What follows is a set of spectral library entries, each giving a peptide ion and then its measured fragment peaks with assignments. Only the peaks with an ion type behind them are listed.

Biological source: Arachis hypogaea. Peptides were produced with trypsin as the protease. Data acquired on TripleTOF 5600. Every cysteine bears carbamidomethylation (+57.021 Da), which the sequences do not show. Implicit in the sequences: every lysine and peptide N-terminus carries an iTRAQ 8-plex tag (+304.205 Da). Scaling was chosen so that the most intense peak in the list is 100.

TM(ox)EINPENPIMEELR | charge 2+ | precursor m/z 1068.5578
175.12 <2> = y1
288.20 <2> = y2
305.21 <1> = tag ion
406.26 <3> = b1
417.25 <1> = y3
553.30 <1> = b2
618.34 <2> = b3-CH4SO
677.34 <1> = y5
682.35 <2> = b3
795.41 <2> = b4
887.46 <3> = y7
909.47 <4> = b5
984.48 <1> = y8-NH3
1001.51 <2> = y8
1036.54 <24> = p-CH4SO²⁺
1227.61 <7> = y10
1249.59 <3> = b8
1341.64 <4> = y11
1454.72 <2> = y12
2136.06 <100> = p
Match probability: 99%

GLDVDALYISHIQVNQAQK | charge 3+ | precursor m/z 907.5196
110.07 <59> = immonium H
136.08 <87> = immonium Y
305.21 <16> = tag ion
362.23 <27> = b1
451.32 <75> = y1
475.32 <21> = b2
590.34 <56> = b3
650.41 <25> = y3
804.45 <55> = b5
865.47 <19> = b13²⁺
875.47 <64> = b6
892.52 <21> = y5
988.55 <100> = b7
1119.64 <34> = y7
1151.62 <40> = b8
1232.70 <20> = y8
1264.72 <16> = b9
1333.71 <20> = b10-H2O
1351.72 <21> = b10
1352.76 <14> = y9-NH3
1460.80 <13> = a11
1470.80 <15> = b11-H2O
1488.81 <16> = b11
Match probability: 99%